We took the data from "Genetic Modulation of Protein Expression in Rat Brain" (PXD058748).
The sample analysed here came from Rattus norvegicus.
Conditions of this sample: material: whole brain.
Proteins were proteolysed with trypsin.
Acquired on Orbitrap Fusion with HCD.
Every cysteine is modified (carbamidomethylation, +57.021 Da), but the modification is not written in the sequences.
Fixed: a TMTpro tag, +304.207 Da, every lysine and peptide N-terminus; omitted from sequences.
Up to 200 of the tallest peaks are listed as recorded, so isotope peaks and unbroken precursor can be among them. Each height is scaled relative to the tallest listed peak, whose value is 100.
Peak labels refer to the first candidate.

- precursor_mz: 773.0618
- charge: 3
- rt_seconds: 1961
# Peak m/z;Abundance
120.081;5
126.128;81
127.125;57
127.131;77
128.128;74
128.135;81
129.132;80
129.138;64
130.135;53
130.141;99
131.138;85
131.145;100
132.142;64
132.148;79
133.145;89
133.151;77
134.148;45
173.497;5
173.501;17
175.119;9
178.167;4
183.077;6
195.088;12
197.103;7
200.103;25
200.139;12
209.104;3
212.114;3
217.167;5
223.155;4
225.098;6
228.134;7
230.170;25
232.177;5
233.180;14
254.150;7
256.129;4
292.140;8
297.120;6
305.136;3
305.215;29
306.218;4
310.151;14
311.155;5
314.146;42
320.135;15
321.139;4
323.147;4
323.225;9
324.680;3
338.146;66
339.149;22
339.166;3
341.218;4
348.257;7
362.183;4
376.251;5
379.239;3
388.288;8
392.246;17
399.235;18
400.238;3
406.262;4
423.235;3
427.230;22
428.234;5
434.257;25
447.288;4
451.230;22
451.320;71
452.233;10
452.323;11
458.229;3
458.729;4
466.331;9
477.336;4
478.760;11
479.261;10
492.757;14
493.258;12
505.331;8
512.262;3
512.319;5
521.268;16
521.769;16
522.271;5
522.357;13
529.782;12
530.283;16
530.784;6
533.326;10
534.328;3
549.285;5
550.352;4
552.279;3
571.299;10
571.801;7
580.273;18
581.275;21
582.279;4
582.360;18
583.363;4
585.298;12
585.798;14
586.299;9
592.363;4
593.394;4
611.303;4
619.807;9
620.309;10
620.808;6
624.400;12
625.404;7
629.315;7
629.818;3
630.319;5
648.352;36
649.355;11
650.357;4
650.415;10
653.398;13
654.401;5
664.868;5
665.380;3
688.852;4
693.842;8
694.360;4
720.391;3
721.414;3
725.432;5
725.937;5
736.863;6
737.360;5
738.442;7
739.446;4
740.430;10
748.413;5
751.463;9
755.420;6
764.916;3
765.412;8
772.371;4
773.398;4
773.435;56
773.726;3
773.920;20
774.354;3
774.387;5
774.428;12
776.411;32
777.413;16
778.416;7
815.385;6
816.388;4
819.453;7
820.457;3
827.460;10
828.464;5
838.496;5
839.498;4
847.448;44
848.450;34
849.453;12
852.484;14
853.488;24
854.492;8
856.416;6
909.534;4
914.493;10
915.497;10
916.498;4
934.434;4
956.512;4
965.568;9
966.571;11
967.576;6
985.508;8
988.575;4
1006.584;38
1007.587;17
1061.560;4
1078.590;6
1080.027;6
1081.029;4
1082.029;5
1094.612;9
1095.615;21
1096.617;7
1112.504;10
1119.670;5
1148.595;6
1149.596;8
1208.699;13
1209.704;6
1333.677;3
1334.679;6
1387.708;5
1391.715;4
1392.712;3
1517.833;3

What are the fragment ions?
F immonium (120.081), reporter ion (126.128), reporter ion (127.125), reporter ion (127.131), reporter ion (128.128), reporter ion (128.135), reporter ion (129.132), reporter ion (129.138), reporter ion (130.135), reporter ion (130.141), reporter ion (131.138), reporter ion (131.145), reporter ion (132.142), reporter ion (132.148), reporter ion (133.145), reporter ion (133.151), reporter ion (134.148), tag ion (305.215), tag ion isotope (306.218), HGQ internal (323.147), a1 (406.262), b1 (434.257), y1 (451.320), y1 isotope (452.323), b6++ (492.757), b6++ isotope (493.258), a2 (505.331), b7-H2O++ (512.262), b7++ (521.268), b7++ isotope (521.769), b7++ 2nd isotope (522.271), b2 (533.326), b2 isotope (534.328), y2 (582.360), y2 isotope (583.363), b8++ (585.298), b8++ isotope (585.798), b8++ 2nd isotope (586.299), b9-H2O++ (619.807), b9-H2O++ isotope (620.309), b9-H2O++ 2nd isotope (620.808), b3 (648.352), b3 isotope (649.355), b3 2nd isotope (650.357), y3 (653.398), y3 isotope (654.401), b11-H2O++ (736.863), b11-H2O++ isotope (737.360), y4 (740.430), a4 (748.413), b4 (776.411), b4 isotope (777.413), b4 2nd isotope (778.416), a5 (819.453), a5 isotope (820.457), y5 (827.460), y5 isotope (828.464), b5 (847.448), b5 isotope (848.450), b5 2nd isotope (849.453), y6 (914.493), y6 isotope (915.497), y6 2nd isotope (916.498), y7 (1061.560), y8 (1148.595), y8 isotope (1149.596), y10 (1333.677)

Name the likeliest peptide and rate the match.
EVDQAHGQSFSSSAMK
Est. probability: 99%

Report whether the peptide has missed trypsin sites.
No missed cleavages.

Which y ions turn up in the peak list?
y1, y2, y3, y4, y5, y6, y7, y8 and y10.

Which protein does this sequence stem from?
Transmembrane protein 201 (Tmem201, D3ZBW3), residues 195 to 210.